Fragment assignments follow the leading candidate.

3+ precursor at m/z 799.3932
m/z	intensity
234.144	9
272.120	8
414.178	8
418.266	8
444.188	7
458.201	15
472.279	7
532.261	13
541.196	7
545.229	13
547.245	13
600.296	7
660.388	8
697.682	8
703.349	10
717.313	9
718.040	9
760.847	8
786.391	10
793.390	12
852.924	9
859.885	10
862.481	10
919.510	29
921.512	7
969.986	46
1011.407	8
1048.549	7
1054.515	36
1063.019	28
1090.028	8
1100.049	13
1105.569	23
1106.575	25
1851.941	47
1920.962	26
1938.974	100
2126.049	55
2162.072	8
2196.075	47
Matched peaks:
| m/z | ion |
|---|---|
| 234.14 | y(2) |
| 418.27 | y(4) |
| 660.39 | y(6) |
| 862.48 | y(8) |
| 919.51 | y(9) |
| 1048.55 | y(10) |
| 1105.57 | y(11) |
| 852.92 | y(17)++ |
| 1851.94 | y(18) |
| 1938.97 | y(19) |
| 969.99 | y(19)++ |
| 1063.02 | y(20)++ |
| 2196.08 | y(21) |
| 272.12 | b(3) |
| 458.20 | b(4) |
| 545.23 | b(5) |
| 1920.96 | y(19)-H2O |
| 1054.52 | y(20)-NH3++ |
| 1090.03 | y(21)-NH3++ |
| 859.89 | b(17)-H2O++ |
| 793.39 | prec-H2O+++ |
| 1106.58 | y(11) iso1 |
First choice: AEAWSFDADKAVGEGTTLEALSK
Confidence: 99%
Competing matches: n/a
Modified residues: none
Theoretical neutral mass: 2395.1543 Da
Mass error: +1.4 ppm
Explained intensity: 72%
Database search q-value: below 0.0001
Organism: Flavobacterium johnsoniae
Precursor neutral mass: 2395.158 Da
Stretches of unproven order: A1-E2, D7-V12, L18-E19, A20-L21, S22-K23

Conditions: Organism: Flavobacterium johnsoniae. Sample conditions: medium: CYE medium. Cleaved with trypsin. Instrument: timsTOF Pro.